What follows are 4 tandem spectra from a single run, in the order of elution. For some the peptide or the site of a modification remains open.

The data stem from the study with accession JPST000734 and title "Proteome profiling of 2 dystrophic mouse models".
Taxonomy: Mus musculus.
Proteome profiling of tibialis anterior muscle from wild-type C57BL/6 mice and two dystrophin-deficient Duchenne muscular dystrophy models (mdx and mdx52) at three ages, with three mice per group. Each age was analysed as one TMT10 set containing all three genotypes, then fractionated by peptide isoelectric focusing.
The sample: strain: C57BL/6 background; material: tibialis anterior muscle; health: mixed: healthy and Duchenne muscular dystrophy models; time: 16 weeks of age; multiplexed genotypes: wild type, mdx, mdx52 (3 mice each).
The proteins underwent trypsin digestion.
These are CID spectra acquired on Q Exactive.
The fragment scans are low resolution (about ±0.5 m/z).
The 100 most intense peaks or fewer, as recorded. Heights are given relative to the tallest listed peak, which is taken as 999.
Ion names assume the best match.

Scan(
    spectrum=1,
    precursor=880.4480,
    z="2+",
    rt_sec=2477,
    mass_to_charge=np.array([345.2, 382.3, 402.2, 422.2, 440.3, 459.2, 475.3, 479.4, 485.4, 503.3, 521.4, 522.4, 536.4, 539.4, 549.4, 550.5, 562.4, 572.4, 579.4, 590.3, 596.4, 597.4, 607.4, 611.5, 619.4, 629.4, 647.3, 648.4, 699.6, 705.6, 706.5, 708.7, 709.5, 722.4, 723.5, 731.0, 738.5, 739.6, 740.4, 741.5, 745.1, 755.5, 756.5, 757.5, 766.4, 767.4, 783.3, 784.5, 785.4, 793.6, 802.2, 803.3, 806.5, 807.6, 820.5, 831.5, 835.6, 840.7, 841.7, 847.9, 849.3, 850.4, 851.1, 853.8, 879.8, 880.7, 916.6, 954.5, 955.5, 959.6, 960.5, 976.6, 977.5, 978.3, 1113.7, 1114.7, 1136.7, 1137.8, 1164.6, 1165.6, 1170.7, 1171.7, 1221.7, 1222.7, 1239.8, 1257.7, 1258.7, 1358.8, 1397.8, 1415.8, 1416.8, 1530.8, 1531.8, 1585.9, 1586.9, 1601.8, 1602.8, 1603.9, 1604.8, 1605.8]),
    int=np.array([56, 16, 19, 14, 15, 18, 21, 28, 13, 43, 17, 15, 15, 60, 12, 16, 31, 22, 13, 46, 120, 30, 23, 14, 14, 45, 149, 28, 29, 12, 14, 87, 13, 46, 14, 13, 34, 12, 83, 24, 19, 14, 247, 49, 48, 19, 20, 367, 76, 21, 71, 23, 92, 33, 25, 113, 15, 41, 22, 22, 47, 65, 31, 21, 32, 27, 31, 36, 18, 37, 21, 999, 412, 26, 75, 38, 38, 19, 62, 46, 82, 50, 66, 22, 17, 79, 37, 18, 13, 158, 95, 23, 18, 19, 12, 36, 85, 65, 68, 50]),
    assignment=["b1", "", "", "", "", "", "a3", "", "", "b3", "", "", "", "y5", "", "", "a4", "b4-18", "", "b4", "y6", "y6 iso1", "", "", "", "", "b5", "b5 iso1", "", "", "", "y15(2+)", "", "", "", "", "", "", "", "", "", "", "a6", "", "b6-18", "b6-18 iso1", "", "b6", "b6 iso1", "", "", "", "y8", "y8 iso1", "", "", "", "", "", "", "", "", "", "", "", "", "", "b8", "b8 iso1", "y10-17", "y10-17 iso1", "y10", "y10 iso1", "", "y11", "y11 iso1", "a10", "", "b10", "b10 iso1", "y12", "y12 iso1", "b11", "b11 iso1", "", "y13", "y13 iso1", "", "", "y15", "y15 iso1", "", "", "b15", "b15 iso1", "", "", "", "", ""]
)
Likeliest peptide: [+229.1629]-DGTSGHP[+15.9949]GPIGPP[+15.9949]GPR
Confidence: moderate, 65%
Also possible: anything else - very low, 35%
Observed mass: 1758.881 Da

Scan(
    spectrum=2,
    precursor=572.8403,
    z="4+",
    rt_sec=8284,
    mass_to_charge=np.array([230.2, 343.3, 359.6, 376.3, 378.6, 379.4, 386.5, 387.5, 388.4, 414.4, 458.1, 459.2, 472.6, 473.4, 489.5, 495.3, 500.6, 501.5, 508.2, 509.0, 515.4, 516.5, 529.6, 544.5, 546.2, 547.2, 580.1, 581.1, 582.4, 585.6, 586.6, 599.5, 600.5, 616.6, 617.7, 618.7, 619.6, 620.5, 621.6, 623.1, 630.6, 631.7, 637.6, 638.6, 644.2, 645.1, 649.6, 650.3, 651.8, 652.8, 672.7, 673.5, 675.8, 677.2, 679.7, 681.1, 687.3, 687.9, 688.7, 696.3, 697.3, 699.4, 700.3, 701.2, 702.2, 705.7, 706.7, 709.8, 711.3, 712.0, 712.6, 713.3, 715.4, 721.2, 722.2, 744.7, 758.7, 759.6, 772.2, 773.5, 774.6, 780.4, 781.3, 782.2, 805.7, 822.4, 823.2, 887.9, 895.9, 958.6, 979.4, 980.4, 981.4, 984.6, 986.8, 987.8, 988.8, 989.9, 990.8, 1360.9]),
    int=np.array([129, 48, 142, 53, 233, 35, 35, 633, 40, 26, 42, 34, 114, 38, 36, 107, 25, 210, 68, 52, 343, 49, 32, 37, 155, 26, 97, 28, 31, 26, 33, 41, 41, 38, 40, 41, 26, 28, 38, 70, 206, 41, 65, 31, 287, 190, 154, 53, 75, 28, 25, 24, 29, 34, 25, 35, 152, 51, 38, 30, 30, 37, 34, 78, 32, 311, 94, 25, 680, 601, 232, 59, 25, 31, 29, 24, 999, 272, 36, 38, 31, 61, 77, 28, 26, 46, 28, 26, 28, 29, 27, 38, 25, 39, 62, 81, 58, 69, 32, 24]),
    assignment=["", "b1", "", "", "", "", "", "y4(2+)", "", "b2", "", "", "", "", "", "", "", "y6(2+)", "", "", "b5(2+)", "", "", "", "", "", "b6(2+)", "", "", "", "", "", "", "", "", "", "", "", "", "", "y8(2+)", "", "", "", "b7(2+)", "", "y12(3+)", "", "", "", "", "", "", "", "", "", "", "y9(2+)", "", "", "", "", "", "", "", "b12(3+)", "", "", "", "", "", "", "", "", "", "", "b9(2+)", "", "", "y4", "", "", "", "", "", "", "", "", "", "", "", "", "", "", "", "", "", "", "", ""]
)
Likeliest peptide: [+229.1629]-IAE[+14.0157]K[+229.1629]DEEIDQLK[+229.1629]R
Confidence: moderate, 80%
Also possible: [+229.1629]-IAEK[+229.1629]DE[+14.0157]EIDQLK[+229.1629]R - very low, 5%; anything else - very low, 15%
These differ only in where the modification sits.
Observed mass: 2287.332 Da

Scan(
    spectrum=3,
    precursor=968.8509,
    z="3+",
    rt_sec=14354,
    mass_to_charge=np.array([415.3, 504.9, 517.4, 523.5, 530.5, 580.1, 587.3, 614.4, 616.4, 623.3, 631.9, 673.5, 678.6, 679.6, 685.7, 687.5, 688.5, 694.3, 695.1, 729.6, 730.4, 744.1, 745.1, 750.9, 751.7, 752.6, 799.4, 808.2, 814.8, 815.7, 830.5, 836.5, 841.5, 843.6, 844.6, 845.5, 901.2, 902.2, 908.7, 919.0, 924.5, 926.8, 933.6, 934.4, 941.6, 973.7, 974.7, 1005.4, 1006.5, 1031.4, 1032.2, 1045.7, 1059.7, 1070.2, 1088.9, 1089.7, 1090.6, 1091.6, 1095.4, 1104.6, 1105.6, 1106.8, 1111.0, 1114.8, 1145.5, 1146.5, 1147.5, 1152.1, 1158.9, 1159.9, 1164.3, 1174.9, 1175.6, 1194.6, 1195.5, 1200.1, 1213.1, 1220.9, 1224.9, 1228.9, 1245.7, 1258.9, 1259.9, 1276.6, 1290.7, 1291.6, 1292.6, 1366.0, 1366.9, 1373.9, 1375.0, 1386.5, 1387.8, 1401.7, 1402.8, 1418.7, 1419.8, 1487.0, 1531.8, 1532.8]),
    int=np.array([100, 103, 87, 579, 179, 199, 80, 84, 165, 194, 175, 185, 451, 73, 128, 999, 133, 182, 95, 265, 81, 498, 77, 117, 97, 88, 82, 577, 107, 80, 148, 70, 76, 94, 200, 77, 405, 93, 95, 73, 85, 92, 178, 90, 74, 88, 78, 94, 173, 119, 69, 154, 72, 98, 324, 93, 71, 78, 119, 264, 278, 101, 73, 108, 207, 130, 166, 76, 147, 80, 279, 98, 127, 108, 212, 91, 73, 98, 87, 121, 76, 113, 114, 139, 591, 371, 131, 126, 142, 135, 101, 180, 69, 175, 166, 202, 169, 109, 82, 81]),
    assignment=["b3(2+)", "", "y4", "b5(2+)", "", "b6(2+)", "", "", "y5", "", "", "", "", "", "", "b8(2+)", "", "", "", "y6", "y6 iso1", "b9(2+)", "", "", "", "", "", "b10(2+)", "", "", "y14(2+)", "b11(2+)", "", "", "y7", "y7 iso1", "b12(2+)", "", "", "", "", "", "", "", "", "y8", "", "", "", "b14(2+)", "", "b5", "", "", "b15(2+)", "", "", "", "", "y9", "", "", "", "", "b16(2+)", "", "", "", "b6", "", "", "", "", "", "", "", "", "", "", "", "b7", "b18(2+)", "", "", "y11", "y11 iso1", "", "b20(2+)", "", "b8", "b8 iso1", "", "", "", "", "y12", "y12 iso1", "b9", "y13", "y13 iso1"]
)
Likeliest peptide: [+229.1629]-K[+229.1629]LETDISQIQGEMEDIVQE[+14.0157]AR
Confidence: high, 85%
Also possible: anything else - very low, 15%
Chemical formula: C118[13C]8H212N30[15N]2O43S; Monoisotopic mass: 2903.5316 Da; Mass error: -0.2 ppm; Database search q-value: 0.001; Observed mass: 2903.531 Da; Residues whose order the peaks leave open: K1-E3, T4-D5, E19-A20

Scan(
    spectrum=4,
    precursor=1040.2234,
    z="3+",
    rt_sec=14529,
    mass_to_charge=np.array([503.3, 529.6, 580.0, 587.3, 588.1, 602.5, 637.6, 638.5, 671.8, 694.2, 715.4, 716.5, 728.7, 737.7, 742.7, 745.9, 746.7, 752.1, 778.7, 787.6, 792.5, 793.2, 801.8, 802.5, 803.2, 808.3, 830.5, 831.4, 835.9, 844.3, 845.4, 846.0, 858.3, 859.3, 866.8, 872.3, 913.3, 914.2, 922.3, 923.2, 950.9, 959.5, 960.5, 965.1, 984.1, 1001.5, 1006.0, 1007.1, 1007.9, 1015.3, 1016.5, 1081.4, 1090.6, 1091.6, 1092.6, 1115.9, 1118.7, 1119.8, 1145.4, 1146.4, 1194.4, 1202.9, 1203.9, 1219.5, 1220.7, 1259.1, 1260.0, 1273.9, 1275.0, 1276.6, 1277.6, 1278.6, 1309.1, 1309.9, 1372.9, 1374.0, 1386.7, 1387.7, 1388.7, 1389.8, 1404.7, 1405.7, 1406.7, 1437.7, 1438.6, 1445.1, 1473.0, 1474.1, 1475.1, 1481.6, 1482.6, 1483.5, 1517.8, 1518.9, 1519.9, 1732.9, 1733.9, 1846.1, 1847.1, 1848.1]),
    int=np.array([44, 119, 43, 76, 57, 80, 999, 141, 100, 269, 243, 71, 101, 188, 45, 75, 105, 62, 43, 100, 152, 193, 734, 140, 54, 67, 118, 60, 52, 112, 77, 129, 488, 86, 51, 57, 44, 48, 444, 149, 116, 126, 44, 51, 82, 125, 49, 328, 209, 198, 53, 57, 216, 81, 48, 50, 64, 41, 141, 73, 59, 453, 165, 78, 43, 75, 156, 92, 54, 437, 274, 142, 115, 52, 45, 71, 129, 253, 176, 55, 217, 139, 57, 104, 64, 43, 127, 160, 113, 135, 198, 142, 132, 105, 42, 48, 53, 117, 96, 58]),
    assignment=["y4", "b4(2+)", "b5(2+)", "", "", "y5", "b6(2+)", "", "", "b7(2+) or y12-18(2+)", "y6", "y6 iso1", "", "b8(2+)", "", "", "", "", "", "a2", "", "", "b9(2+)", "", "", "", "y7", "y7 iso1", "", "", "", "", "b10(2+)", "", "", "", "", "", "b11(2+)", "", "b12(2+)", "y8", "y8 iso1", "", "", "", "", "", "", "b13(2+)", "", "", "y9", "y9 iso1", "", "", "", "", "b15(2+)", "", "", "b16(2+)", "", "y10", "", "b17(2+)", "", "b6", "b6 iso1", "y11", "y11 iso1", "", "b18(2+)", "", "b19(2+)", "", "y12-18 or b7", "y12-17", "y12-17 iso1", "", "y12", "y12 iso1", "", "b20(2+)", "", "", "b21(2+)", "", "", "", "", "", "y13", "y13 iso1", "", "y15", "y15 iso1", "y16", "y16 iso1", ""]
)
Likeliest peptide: [+229.1629]-K[+229.1629]K[+100.0160]LETDISQIQGEMEDIVQEAR
Confidence: high, 90%
Chemical formula: C127[13C]8H226N32[15N]2O47S; Monoisotopic mass: 3117.6269 Da; Mass error: +6.9 ppm; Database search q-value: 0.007; Observed mass: 3117.648 Da; Residues whose order the peaks leave open: K1-E4